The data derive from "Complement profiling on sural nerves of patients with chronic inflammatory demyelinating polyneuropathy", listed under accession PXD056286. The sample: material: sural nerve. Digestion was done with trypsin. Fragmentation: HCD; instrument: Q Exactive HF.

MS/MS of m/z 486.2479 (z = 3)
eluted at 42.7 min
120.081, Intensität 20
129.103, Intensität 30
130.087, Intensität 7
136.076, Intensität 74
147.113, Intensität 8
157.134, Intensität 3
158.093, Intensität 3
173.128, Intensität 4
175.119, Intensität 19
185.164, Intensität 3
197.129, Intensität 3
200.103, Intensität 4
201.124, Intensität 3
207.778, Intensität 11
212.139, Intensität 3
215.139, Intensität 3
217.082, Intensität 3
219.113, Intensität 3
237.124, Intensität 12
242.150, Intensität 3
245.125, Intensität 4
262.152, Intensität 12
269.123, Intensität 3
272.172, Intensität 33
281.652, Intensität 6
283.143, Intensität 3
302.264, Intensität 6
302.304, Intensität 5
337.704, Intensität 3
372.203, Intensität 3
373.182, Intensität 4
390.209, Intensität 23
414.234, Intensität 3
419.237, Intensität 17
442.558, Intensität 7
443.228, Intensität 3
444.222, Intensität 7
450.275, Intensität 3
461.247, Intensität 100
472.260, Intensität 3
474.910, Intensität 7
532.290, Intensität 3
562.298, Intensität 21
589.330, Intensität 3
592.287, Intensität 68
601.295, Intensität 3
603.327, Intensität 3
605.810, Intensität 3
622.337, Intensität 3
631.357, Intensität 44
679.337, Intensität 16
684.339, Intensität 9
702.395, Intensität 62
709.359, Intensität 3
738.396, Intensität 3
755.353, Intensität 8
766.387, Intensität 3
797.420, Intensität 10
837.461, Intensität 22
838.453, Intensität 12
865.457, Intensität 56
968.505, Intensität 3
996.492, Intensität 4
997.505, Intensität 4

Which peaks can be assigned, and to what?
y1 +R: 175.119
y2 +S: 262.152
y3 +Q: 390.209
y4 +A: 461.247
y5 +M: 592.287
y6 +Y: 755.353
y10^2: 605.810
y11^2 +F: 679.337
b5: 631.357
b6 +A: 702.395
b7 +Y: 865.457
b8 +M: 996.492
y1-NH3: 158.093
y2-NH3: 245.125
y3-H2O: 372.203
y3-NH3: 373.182
y4-NH3: 444.222
a7: 837.461
a8: 968.505
internal AQ: 200.103
internal FRID: 532.290
F immonium: 120.081
Y immonium: 136.076

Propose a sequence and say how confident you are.
#1 VFRIDAYMAQSR - highly likely

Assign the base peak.
The m/z 461.247 peak is y4, meaning the last 4 residues (AQSR), charge 1+.

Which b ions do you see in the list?
b5, b6, b7 and b8.

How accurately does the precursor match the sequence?
Calc. m/z 486.2504, error -5.1 ppm.